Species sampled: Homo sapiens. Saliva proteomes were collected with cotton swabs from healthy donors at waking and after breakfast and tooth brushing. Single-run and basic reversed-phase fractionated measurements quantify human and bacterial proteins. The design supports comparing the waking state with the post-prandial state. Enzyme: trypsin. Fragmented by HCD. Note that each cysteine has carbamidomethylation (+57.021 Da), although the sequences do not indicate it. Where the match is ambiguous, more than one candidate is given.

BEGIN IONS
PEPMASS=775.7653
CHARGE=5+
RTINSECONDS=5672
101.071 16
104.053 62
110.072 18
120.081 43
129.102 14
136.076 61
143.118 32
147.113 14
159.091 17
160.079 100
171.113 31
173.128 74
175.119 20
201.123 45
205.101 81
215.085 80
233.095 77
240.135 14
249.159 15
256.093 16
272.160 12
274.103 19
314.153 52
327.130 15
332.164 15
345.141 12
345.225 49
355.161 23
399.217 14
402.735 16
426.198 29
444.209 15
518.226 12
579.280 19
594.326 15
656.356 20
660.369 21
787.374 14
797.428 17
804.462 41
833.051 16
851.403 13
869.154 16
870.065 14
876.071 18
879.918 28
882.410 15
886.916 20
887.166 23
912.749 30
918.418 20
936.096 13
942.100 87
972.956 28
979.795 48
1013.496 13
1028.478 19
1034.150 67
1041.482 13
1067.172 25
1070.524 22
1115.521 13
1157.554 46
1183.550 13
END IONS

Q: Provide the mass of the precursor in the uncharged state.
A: It comes to 3873.790 Da, via (m/z − 1.00728) × 5.

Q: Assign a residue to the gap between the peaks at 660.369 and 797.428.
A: Observed difference: 137.059. Matching residue: histidine (H). Residue mass: 137.059.

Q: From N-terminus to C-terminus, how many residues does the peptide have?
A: Residue count: 36.

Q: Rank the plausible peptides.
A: MTVADGTVYIAQQMHFHWGGASSEISGSEHTVDGIR
How sure: confident, 99%

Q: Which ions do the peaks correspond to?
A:
101.071,imm(Q)
104.053,imm(M)
110.072,imm(H)
120.081,imm(F)
136.076,imm(Y)
143.118,int(VA-CO)
159.091,imm(W)
171.113,int(VA)
173.128,int(TV-CO)
175.119,y1
201.123,int(TV)
205.101,a2
215.085,b2-H2O
233.095,b2
256.093,int(DGT-H2O)
272.160,int(TVA)
274.103,int(DGT)
314.153,b3-H2O
332.164,b3
345.141,int(ADGT)
345.225,y3
399.217,y7 2+
518.226,b5
579.280,y11 2+
660.369,y6
787.374,y15 2+
797.428,y7
833.051,y23 3+
851.403,y17 2+
879.918,y18 2+
918.418,y25 3+
942.100,y26 3+
972.956,y19 2+
979.795,y27 3+
1013.496,y9
1034.150,y28 3+
1041.482,y20 2+
1067.172,y29 3+
1070.524,y10
1157.554,y11
1183.550,y22 2+

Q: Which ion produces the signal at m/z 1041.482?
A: The peak at m/z 1041.482 comes from y20 2+, that is, the last 20 residues (HWGGASSEISGSEHTVDGIR), charge 2+.

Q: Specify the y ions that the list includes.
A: y1, y3, y6, y7, y9, y10, y11, y15, y17, y18, y19, y20, y22, y23, y25, y26, y27, y28 and y29.

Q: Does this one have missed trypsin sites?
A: The peptide contains none.